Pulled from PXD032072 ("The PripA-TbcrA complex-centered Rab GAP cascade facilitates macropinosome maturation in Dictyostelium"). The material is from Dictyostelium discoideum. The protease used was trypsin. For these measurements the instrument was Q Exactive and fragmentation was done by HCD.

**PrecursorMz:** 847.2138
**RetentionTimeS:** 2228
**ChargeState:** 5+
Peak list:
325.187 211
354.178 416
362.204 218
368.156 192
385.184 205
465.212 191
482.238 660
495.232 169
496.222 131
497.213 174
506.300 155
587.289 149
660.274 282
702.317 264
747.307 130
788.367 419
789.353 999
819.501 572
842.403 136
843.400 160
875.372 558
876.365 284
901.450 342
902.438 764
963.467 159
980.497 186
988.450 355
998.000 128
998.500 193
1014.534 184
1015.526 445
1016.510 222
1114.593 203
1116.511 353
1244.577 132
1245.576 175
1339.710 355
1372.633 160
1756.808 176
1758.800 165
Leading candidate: HGSTNYSQLQQQQQQPQQQPQQQSSPQVIISN(deam)NNSPR [75%]; alternatively HGSTNYSQLQQQQQQPQQQPQQQSSPQVIISNNN(deam)SPR [5%]
The peaks do not settle the modification site.
Source protein: PH domain-containing protein DDB_G0275795 (DDB_G0275795, Q1ZXL0); Protein positions: 423-459
Peak assignments under the best match:
- 325.187: internal-PQV
- 354.178: internal-QQP
- 385.184: internal-QQQ
- 482.238: internal-QQQP
- 497.213: b(5)
- 587.289: y(5)
- 660.274: b(6)
- 702.317: y(6)
- 747.307: b(7)
- 789.353: y(7)
- 875.372: b(8)
- 902.438: y(8)
- 988.450: b(9)
- 998.000: y(18)^2
- 998.500: y(9)-NH3
- 1015.526: y(9)
- 1114.593: y(10)
- 1116.511: b(10)
- 1244.577: b(11)
- 1245.576: b(11)+i
- 1339.710: y(12)
- 1372.633: b(12)
- 1756.808: b(15)